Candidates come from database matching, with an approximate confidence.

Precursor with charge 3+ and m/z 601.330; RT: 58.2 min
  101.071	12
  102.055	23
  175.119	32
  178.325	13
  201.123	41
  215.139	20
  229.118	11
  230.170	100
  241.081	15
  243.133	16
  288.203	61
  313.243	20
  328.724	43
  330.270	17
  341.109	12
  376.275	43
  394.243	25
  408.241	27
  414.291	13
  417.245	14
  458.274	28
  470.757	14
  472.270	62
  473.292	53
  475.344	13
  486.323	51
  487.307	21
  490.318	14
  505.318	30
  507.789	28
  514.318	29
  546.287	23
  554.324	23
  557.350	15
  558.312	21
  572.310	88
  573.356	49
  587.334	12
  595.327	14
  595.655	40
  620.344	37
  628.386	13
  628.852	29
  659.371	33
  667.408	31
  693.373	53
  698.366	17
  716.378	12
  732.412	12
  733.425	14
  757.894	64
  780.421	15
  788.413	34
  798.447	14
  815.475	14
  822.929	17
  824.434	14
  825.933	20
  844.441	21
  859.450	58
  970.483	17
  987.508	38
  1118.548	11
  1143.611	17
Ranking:
1) [TMT6plex]-RANLMQAEIEELR [firm, 99%]
PTMs: a TMT 6/10/11-plex tag on the N-terminus | Calculated monoisotopic mass: 1800.9719 Da | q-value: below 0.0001 | Species: Mus musculus | Residues the ladder does not order: R1-L4
Interpreted peaks: y1 175.12 | y2 288.20 | y3 417.25 | y4 546.29 | y5 659.37 | y6 788.41 | y7 859.45 | y8 987.51 | y9 1118.55 | b5 815.48 | b5++ 408.24 | b6++ 472.27 | b7++ 507.79 | b8 1143.61 | b8++ 572.31 | b9++ 628.85 | b10++ 693.37 | b11++ 757.89 | y8-NH3 970.48 | b3-NH3 554.32 | b4-NH3 667.41 | b5-NH3 798.45 | b9-NH3++ 620.34 | parent-H2O+++ 595.33 | parent-NH3+++ 595.66 | int EI-CO 215.14 | int EI 243.13 | immonium Q 101.07 | immonium E 102.06 | tag ion 230.17

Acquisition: Sample species: Mus musculus. The sample: strain: C57BL/6J; material: quadriceps muscle; extract: TiO2 phosphopeptide enrichment (acetyl-lysine flow-through); sex: female; mixed groups: young, aged, aged + Corylin, pooled reference. The sample was digested using trypsin. Data acquired on Orbitrap Fusion Lumos.